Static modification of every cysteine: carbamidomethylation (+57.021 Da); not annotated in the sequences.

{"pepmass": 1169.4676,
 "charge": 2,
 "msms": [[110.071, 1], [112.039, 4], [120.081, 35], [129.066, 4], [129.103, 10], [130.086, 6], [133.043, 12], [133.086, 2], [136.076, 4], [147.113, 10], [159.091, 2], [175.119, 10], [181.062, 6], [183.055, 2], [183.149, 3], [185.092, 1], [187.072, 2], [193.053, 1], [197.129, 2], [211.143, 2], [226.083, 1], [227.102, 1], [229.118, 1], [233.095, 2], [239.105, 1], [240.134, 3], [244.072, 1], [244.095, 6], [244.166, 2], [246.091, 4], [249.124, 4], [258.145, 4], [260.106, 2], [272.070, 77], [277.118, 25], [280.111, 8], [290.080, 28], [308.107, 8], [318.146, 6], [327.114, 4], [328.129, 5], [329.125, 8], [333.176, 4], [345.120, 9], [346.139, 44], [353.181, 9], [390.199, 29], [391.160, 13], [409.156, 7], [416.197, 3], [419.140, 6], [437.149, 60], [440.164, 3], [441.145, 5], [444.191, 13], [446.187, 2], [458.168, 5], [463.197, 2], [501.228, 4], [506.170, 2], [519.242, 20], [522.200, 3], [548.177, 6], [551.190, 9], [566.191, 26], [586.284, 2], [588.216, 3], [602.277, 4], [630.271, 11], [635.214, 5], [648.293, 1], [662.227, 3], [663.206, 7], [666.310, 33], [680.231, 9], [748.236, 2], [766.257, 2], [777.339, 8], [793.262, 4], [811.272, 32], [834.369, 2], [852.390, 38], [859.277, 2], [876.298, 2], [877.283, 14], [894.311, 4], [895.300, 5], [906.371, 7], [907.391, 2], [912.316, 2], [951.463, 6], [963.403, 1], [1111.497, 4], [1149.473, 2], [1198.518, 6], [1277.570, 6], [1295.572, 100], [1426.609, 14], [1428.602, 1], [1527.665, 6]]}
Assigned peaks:
- imm(F), 120.081
- y1-H2O, 129.103
- y1-NH3, 130.086
- imm(C(cam)), 133.043
- y1, 147.113
- imm(W), 159.091
- internal PS, 185.092
- internal EG, 187.072
- internal EN-H2O, 226.083
- internal MT, 233.095
- internal EN, 244.095
- internal NM, 246.091
- internal FE-CO, 249.124
- y2-H2O, 258.145
- internal CV, 260.106
- b2-H2O, 272.070
- internal FE, 277.118
- internal CF-CO, 280.111
- b2, 290.080
- internal CF, 308.107
- internal PSC-H2O, 327.114
- y3, 333.176
- internal PSC, 345.120
- y4, 390.199
- internal FEN, 391.160
- a3, 409.156
- b3-H2O, 419.140
- b3, 437.149
- internal PSCV, 444.191
- internal CVW, 446.187
- internal WFE, 463.197
- y5-H2O, 501.228
- y5, 519.242
- internal FENM, 522.200
- b4-H2O, 548.177
- internal CFEN, 551.190
- b4, 566.191
- internal PSCVW, 630.271
- y11++, 648.293
- b5-H2O, 662.227
- b5-NH3, 663.206
- y6, 666.310
- b5, 680.231
- internal PSCVWF, 777.339
- b6-H2O, 793.262
- b6, 811.272
- y7-H2O, 834.369
- y7, 852.390
- b7-H2O, 894.311
- b7-NH3, 895.300
- b7, 912.316
- y8, 951.463
- y9, 1111.497
- y10, 1198.518
- y11-H2O, 1277.570
- y11, 1295.572
- y12, 1426.609
- y13, 1527.665
Matches:
  [Acetyl]-SCFENMTMPSCVWFEGGEK [0.99]
Monoisotopic mass: 2336.9210 Da; Error: -0.2 ppm; Bond coverage: 16 of 18; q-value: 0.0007; Measured neutral mass: 2336.921 Da; Order taken from the database: S1-C2, G17-E18

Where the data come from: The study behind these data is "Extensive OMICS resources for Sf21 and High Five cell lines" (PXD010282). Species listed for the study: Spodoptera frugiperda and Trichoplusia ni. The protease used was trypsin. Multiply charged fragments may be listed at their singly charged m/z, since the data were charge-deconvoluted.